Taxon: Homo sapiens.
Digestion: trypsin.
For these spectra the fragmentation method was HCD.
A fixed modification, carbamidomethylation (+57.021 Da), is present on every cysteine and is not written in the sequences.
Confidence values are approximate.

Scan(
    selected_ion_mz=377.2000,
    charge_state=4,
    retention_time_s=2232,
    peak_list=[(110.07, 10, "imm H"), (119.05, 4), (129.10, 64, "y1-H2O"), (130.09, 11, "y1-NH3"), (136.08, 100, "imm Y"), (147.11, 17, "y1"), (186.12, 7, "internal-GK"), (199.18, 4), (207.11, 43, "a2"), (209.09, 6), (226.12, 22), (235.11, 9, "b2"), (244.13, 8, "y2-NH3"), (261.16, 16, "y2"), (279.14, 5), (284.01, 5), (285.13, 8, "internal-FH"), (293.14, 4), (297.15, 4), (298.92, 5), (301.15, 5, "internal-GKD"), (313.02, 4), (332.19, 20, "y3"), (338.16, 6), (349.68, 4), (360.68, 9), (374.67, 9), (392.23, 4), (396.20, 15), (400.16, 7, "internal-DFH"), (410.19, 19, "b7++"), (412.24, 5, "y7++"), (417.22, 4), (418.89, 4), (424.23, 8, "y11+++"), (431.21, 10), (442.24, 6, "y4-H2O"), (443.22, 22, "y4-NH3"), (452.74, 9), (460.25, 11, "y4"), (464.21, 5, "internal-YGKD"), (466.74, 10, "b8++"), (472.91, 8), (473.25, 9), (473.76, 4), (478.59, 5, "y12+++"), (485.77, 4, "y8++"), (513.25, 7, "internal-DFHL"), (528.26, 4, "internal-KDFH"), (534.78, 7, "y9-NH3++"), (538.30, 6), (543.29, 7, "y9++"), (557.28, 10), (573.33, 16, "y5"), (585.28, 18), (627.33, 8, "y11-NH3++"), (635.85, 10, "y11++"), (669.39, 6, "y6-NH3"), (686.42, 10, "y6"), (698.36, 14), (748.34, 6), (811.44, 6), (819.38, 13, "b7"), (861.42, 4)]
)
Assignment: AYGKDFHLIQANK via the M+1 peak 90%
Share of listed intensity explained: 70% | Cleavages seen: 11 of 12 | Species: Homo sapiens | Measured neutral mass: 1504.771 Da (M+1 peak)